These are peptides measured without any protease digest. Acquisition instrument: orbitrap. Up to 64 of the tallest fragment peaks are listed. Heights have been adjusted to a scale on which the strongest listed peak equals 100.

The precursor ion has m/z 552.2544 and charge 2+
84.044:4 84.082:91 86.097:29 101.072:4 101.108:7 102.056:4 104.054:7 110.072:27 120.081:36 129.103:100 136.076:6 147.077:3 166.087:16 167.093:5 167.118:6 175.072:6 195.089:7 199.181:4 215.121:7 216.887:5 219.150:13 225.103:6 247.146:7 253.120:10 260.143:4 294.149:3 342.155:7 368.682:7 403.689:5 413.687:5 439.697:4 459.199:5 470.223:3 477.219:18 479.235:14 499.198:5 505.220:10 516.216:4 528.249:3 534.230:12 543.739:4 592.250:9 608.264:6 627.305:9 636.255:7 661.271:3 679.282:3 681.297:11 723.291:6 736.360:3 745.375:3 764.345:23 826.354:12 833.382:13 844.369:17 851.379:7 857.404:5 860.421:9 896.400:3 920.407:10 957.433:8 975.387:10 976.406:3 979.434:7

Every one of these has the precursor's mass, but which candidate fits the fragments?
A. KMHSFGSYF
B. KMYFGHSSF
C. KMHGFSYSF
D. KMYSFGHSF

KMYFGHSSF, option B.

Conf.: 99%
Fragment matches: 84.082 -> immonium K-NH3, 120.081 -> immonium F, 110.072 -> immonium H, 764.345 -> b6, 844.369 -> y7, 166.087 -> y1, 833.382 -> b7-H2O, 826.354 -> y7-H2O, 534.230 -> y5, 681.297 -> y6, 253.120 -> y2, 505.220 -> internal YFGH, 920.407 -> b8-H2O, 975.387 -> y8, 627.305 -> b5, 104.054 -> immonium M, 101.108 -> a1, 851.379 -> b7, 342.155 -> internal FGH, 136.076 -> immonium Y, 499.198 -> internal MYFG, 459.199 -> y4-H2O, 413.687 -> y7-H2O++, 516.216 -> y5-H2O, 543.739 -> precursor-NH3++, 260.143 -> b2, 736.360 -> a6